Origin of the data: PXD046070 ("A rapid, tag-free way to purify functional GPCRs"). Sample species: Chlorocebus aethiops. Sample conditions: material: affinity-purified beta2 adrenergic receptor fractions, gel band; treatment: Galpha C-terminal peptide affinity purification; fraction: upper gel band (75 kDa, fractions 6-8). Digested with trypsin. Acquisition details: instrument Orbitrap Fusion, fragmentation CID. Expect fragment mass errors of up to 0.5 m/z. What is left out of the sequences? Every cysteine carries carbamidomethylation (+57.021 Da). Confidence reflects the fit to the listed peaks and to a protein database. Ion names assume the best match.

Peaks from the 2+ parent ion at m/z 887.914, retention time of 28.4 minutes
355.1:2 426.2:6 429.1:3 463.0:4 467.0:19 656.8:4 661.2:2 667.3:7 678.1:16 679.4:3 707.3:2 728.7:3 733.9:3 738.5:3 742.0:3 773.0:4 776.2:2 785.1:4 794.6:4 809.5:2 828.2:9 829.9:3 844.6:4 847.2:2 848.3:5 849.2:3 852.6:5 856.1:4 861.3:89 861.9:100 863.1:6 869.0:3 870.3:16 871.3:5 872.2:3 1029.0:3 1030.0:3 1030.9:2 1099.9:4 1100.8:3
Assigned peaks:
667.3,y(5)+
844.6,y(14)++
678.1,b(6)+
661.2,b(6)-NH3+
Candidates, best first:
1. STLQTM[+15.9949]ESDVYTEVR [uncertain, 60%]